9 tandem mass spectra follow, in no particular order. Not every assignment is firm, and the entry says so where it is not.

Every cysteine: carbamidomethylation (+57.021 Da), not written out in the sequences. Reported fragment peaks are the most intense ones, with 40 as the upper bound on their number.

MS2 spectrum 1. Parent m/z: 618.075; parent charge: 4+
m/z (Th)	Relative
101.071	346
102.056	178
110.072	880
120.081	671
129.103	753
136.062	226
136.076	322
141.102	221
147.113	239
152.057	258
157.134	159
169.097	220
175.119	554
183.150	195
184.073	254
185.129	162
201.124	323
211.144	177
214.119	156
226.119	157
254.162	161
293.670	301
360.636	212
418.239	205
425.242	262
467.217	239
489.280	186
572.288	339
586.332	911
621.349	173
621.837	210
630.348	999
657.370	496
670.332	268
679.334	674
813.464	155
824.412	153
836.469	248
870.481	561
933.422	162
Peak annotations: -
Likeliest peptide: no confident match

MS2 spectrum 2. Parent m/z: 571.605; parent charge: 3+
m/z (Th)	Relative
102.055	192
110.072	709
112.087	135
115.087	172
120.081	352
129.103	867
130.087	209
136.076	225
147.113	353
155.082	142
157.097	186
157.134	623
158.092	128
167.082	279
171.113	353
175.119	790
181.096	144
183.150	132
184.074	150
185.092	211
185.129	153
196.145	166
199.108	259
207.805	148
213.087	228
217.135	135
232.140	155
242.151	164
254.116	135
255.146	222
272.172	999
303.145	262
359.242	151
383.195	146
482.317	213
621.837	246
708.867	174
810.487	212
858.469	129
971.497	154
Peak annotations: -
Likeliest peptide: unassigned

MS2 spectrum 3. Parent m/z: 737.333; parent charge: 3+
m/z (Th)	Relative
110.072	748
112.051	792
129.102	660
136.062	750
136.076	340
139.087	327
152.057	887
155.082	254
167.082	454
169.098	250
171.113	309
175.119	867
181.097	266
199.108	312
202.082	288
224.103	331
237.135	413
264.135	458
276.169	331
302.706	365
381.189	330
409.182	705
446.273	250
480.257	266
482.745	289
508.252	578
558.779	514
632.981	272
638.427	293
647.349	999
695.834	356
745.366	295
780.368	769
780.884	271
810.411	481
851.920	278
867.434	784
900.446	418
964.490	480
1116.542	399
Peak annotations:
imm H	110.07
imm Y	136.08
int PG	155.08
int AP	169.10
int GL	171.11
y1	175.12
int PT-H2O	181.10
int PT	199.11
int SN	202.08
int VH	237.14
y2	276.17
a4	381.19
b4	409.18
y4	446.27
a5	480.26
y9^2+	482.75
b5	508.25
y6	647.35
b8	780.37
y7	810.41
y8	867.43
y9	964.49
Likeliest peptide: GDVHVSNAPTTS(+79.97)PGYSNGLTR, 0.65; alternatively GDVHVSNAPT(+79.97)TSPGYSNGLTR, 0.20; alternatively GDVHVSNAPTT(+79.97)SPGYSNGLTR, 0.10
The peaks do not settle the modification site.

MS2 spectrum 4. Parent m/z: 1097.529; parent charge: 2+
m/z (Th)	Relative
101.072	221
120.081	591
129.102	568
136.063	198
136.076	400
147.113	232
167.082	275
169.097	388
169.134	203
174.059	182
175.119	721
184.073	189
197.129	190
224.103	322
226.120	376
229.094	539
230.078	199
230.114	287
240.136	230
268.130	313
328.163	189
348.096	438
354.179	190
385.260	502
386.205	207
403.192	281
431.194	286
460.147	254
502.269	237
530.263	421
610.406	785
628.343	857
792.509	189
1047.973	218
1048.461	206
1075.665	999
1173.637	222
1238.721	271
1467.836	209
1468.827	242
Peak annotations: -
Likeliest peptide: no confident match

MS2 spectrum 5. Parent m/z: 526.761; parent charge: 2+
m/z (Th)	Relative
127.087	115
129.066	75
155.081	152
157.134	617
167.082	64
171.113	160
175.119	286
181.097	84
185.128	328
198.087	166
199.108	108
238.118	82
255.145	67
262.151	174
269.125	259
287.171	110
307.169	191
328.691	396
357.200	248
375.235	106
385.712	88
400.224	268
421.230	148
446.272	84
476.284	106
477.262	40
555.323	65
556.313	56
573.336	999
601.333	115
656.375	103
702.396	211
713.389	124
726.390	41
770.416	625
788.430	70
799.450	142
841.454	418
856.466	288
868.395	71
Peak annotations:
int AG	129.07
a2	157.13
int PT-CO	171.11
y1	175.12
int PT-H2O	181.10
b2	185.13
int PT	199.11
y2	262.15
y5^2+	287.17
y6-H3PO4^2+	328.69
y7-H3PO4^2+	357.20
y3	375.24
y8-H3PO4^2+	385.71
y9-H3PO4^2+	421.23
y4	476.28
y5-H2O	555.32
y5-NH3	556.31
y5	573.34
y6-H3PO4	656.38
y7-H3PO4	713.39
y8-H3PO4	770.42
y9-H3PO4	841.45
y8	868.40
Likeliest peptide: IAGGT(+79.97)PTISR, 0.99

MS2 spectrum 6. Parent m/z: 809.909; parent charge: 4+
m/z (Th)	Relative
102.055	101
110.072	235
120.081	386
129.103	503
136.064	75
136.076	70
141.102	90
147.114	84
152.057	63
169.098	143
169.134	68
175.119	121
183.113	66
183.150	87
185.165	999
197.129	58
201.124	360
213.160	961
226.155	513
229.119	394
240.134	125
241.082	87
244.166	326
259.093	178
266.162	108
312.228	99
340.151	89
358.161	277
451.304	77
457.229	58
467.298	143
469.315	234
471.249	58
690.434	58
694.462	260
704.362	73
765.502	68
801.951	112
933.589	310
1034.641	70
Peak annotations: -
Likeliest peptide: none found

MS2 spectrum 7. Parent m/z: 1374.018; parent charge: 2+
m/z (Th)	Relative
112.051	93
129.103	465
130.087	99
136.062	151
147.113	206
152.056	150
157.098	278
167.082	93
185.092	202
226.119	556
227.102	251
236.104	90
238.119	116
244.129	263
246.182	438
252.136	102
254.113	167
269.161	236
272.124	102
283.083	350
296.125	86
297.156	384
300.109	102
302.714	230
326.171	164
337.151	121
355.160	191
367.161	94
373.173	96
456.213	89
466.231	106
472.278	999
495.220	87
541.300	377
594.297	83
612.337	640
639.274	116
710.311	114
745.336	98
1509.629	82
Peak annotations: -
Likeliest peptide: no peptide assigned

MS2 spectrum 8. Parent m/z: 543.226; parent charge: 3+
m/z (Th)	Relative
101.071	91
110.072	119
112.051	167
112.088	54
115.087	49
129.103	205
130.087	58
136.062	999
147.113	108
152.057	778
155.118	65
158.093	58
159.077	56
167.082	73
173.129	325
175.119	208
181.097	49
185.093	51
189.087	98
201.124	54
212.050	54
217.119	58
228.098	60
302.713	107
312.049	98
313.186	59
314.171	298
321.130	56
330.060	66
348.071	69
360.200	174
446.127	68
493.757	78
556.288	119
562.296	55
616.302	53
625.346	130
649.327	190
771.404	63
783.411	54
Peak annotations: -
Likeliest peptide: unidentified

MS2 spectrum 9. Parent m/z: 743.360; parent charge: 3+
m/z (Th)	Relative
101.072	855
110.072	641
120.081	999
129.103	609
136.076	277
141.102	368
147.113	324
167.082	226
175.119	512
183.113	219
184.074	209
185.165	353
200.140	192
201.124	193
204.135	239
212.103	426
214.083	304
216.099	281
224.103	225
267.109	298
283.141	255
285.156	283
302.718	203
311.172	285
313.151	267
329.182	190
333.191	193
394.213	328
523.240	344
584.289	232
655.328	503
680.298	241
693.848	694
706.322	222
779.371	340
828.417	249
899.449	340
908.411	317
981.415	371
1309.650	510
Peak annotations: -
Likeliest peptide: unknown

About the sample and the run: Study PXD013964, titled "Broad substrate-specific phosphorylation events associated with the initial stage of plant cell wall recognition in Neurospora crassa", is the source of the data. Source species: Neurospora crassa. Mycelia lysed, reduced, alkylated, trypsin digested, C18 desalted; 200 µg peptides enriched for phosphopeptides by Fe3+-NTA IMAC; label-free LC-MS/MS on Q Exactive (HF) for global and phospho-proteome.